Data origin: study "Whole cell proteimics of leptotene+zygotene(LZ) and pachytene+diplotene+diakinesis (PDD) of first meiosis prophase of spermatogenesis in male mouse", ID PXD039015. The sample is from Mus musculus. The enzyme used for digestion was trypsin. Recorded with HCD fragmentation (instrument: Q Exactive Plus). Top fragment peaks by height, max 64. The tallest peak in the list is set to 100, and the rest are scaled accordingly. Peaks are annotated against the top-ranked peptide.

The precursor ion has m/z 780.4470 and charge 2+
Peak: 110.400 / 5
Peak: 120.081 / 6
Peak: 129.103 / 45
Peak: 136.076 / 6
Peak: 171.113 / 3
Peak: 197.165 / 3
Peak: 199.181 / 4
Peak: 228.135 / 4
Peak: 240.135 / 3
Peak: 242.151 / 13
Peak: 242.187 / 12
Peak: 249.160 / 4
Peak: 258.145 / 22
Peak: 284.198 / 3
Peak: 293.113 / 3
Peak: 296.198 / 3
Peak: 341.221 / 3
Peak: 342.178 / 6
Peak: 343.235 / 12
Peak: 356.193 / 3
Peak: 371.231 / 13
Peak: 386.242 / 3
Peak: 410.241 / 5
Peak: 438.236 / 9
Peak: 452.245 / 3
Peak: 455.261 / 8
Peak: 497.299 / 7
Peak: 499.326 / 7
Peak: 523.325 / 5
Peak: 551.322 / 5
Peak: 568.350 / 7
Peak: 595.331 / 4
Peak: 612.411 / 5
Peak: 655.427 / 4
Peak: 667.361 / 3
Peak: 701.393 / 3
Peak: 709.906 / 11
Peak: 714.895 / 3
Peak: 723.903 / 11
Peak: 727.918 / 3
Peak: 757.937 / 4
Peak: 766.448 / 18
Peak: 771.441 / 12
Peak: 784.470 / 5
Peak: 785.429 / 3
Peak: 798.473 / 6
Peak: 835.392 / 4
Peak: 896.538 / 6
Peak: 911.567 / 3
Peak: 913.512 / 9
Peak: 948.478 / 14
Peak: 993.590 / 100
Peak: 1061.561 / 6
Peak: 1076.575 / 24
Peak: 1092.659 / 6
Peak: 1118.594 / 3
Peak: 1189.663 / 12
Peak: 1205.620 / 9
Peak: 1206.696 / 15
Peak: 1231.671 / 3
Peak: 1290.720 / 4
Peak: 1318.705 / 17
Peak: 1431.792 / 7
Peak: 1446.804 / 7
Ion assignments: y8 948.478 | y9 +K 1076.575 | y10 +L 1189.663 | y10^2+ 595.331 | y12 +EL 1431.792 | b2 +KE 258.145 | b3 +L 371.231 | b5 +LK 612.411 | b2-H2O 240.135 | a3 343.235 | parent-H2O^2+ 771.441 | Y immonium 136.076
Possible identities:
* KELLKQLYPSGQR (medium)
* LKEIAFPRTDELK (very low)
The fragments do not clearly separate these candidates.
Neutral mass: 1558.879 Da
Likely co-fragmented peptide: GALINVPPPFLGLPR, 2+, precursor 780.97. Ions: b3 242.151 | y8 896.538 | y9 993.590 | y10 1092.659 | y11 1206.696